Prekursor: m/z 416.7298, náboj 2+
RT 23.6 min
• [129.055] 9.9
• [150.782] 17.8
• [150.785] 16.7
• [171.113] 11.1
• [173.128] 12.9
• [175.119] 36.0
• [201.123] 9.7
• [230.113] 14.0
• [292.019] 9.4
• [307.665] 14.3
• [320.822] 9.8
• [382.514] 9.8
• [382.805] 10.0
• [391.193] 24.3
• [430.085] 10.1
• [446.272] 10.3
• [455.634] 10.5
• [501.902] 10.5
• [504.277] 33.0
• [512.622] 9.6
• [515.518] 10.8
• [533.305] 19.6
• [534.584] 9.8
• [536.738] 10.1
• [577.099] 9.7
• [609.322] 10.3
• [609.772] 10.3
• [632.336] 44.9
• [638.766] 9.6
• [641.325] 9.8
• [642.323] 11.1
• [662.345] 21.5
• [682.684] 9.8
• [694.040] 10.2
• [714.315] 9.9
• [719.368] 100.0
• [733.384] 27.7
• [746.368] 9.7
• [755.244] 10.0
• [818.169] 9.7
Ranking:
- IGESATVR (prob. 0.99)
Mods: none | Error: +0.0 ppm | Intensity explained: 30% | Bond coverage: 5 of 7 | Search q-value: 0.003 | Neutral mass: 831.445 Da | Order not shown by the fragments: A5-V7
Identified fragments:
| m/z | ion |
|---|---|
| 171.113 | b2 |
| 175.119 | y1 |
| 446.272 | y4 |
| 533.305 | y5 |
| 662.345 | y6 |
| 719.368 | y7 |

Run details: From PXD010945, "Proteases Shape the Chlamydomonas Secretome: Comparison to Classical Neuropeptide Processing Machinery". The sample under study is from Chlamydomonas reinhardtii. Recorded for this sample: material: soluble secretome of mating gametes; extract: SDS-PAGE gel slice, tryptic digest. The digesting enzyme was trypsin. Tandem mass spectra were obtained on Orbitrap Fusion.